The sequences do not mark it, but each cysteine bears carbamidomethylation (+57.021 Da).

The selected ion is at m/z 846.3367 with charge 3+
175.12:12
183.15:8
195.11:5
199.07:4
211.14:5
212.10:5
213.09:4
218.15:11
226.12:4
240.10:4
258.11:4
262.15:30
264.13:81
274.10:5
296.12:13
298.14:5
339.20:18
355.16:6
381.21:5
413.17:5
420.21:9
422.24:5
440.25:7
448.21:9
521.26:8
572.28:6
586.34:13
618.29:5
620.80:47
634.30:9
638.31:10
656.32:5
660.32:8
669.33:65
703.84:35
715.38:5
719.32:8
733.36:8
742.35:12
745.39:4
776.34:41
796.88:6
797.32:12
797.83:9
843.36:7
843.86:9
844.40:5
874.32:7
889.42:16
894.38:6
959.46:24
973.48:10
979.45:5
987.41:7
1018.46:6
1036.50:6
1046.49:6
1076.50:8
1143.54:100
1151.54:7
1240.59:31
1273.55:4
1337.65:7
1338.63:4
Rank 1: ESPLQTPAEDGS(+79.97)EELGS(+79.97)ETSDAK [0.50] or ESPLQT(+79.97)PAEDGSEELGS(+79.97)ETSDAK [0.20] or ES(+79.97)PLQTPAEDGSEELGS(+79.97)ETSDAK [0.15]
Same sequence; the site is what is uncertain.
Precursor neutral mass: 2535.988 Da
Interpreted peaks, assuming the first: y8-H3PO4 776.34, y9-H3PO4 889.42, b3-H2O 296.12, y2 218.15, b6-H2O 638.31, y4 420.21, y5 521.26, y7-H3PO4 719.32, y8 874.32, y9 987.41, y10-H3PO4 1018.46, b6 656.32, b2-H2O 199.07

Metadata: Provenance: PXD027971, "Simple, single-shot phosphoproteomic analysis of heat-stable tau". Species in the dataset: Macaca mulatta and Rattus norvegicus. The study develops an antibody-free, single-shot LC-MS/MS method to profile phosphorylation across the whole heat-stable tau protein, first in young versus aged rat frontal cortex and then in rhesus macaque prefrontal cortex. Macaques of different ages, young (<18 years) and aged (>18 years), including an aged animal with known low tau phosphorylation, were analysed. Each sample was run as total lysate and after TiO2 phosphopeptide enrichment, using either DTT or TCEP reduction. Experimental condition: material: dorsolateral prefrontal cortex; time: 19.5 years of age; age group: aged, low tau phosphorylation; extract: heat-stable fraction, TiO2 phosphopeptide enrichment. Digestion protease: trypsin. Measured on Q Exactive.